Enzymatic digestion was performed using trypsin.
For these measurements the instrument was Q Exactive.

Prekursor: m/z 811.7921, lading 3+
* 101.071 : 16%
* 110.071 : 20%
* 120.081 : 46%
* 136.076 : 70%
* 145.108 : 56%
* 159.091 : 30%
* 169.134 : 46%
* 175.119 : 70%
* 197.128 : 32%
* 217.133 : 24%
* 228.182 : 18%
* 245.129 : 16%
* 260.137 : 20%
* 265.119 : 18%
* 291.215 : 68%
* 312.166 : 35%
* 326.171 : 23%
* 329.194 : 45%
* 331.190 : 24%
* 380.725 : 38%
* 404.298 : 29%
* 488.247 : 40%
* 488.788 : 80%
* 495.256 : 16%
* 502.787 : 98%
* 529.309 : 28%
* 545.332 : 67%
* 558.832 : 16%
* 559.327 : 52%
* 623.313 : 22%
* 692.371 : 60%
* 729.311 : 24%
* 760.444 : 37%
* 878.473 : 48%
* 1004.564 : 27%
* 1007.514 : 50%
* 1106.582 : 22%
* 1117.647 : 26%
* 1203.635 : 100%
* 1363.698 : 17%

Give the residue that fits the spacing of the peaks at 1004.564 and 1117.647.
The spacing of 113.083 matches leucine or isoleucine (L/I), whose residue mass is 113.084.

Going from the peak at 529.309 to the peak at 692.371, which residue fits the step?
Taking the difference yields 163.062, in agreement with tyrosine (Y), residue mass 163.063.

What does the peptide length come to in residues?
It contains 19 residues.

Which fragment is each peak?
m/z 175.119: y1 +R
m/z 329.194: y3 +PG
m/z 529.309: y5 +SI
m/z 692.371: y6 +Y
m/z 878.473: y8 +SV
m/z 1007.514: y9 +E
m/z 1106.582: y10 +V
m/z 1203.635: y11 +P
m/z 260.137: b1 +(+144.10)-D
m/z 488.247: b3 +LD
m/z 760.444: b4 +K(+144.10)
m/z 380.725: b4++
m/z 1004.564: b6 +PF
m/z 502.787: b6++
m/z 1117.647: b7 +L
m/z 559.327: b7++
m/z 312.166: y3-NH3
m/z 495.256: y9-H2O++
m/z 169.134: int(PV-CO)
m/z 197.128: int(PV)
m/z 217.133: int(PF-CO)
m/z 245.129: int(PF)
m/z 326.171: int(PVE)
m/z 120.081: immonium F
m/z 136.076: immonium Y
m/z 145.108: tag ion

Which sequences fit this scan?
(+144.10)-DLDK(+144.10)PFLLPVESVYSIPGR
Reliability: high, 99%